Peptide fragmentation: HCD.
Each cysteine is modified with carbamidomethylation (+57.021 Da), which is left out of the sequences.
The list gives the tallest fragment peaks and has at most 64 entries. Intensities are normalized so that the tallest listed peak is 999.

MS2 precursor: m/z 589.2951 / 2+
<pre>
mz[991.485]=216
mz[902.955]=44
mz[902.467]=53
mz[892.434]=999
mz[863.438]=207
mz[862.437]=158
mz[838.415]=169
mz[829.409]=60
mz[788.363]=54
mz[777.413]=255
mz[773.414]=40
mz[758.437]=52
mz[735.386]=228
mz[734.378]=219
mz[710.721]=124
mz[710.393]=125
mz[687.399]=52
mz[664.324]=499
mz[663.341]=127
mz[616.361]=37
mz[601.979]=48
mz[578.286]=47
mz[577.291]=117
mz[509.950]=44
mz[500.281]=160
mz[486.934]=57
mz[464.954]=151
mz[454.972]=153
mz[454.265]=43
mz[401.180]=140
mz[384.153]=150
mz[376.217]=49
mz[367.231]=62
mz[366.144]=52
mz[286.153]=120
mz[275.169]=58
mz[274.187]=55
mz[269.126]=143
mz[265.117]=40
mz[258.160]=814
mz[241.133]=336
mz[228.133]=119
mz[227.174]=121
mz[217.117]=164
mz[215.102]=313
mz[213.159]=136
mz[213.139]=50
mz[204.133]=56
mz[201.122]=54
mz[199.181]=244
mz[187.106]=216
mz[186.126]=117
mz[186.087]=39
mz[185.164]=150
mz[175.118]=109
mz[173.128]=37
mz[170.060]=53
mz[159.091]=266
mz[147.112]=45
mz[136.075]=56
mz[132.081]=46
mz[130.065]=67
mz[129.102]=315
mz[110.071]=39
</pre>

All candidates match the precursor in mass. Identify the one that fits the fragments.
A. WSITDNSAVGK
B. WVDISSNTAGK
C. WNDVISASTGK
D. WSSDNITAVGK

B: WVDISSNTAGK. A count of matched b and y ions gives 2 for A, 10 for B, 2 for C and 2 for D.

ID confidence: 0.99
Fragment ions:
ion	m/z
y1	147.112
y2	204.133
y3	275.169
y4	376.217
y6	577.291
y7	664.324
y8	777.413
y9	892.434
b2	286.153
b3	401.180
y1-H2O	129.102
y2-NH3	187.106
a2	258.160
W immonium	159.091